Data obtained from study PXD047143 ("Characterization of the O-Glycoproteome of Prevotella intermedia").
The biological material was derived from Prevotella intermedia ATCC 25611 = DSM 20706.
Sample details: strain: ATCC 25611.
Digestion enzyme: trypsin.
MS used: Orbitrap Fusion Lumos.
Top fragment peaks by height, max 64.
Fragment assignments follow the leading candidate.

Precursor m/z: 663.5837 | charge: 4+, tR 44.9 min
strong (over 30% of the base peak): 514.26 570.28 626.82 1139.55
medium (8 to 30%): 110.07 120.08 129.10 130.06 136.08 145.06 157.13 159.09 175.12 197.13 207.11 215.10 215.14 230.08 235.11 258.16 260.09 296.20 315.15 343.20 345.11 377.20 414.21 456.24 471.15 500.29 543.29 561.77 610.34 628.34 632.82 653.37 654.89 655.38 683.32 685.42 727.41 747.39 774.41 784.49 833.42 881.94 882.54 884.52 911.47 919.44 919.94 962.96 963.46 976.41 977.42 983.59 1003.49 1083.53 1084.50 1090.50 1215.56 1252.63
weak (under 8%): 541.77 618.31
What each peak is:
ion	m/z
y1	175.12
y3	377.20
y4	514.26
y6	774.41
y7	911.47
y7^2+	456.24
y9^2+	541.77
y10	1139.55
y10^2+	570.28
y11	1252.63
y11^2+	626.82
y14^2+	747.39
y16^2+	833.42
y18^2+	919.44
y19^2+	962.96
b2	215.14
b4	500.29
b5	628.34
b12	1215.56
y10-NH3^2+	561.77
y11-NH3^2+	618.31
y20-H2O^2+	1003.49
b2-H2O	197.13
b3-H2O	296.20
b5-H2O	610.34
internal SG	145.06
internal GDG	230.08
internal SGD	260.09
internal WQ	315.15
internal GDGD	345.11
internal VWQ	414.21
Imm-H	110.07
Imm-F	120.08
Imm-W	159.09
y19^2+ iso1	963.46
Candidates:
1) LTVWQVSGDGDGLAIGGNHFIHAMR, probability 99%
Mods: none
Cleavages seen: 16 of 24
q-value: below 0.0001
Neutral mass: 2650.306 Da
Residues the ladder does not order: L1-T2, V3-W4, G8-D9, G10-D11, L13-A14, G17-N18, F20-I21, A23-M24